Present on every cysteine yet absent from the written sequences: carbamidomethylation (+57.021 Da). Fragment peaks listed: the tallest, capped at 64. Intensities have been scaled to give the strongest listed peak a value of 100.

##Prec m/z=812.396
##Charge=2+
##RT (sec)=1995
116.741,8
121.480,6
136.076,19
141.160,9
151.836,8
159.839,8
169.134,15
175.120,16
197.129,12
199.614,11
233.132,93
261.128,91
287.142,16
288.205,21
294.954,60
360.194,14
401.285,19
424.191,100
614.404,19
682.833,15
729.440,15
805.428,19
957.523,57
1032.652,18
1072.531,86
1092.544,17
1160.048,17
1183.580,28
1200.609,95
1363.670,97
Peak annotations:
m/z 136.076: imm(Y)
m/z 175.120: y1
m/z 197.129: b2-CH4SO
m/z 233.132: a2
m/z 261.128: b2
m/z 288.205: y2
m/z 360.194: b3-CH4SO
m/z 401.285: y3
m/z 424.191: b3
m/z 614.404: y5
m/z 729.440: y6
m/z 957.523: y8
m/z 1072.531: y9
m/z 1183.580: y10-NH3
m/z 1200.609: y10
m/z 1363.670: y11
Interpretation: M[Oxidation]LYQDNNDNVILR
How sure: high, 99%
Explained intensity: 78%
Organism: Homo sapiens
Order not fixed by the main ion series: M1-L2, N9-V10

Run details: Origin (species): Homo sapiens. Fragmentation = HCD.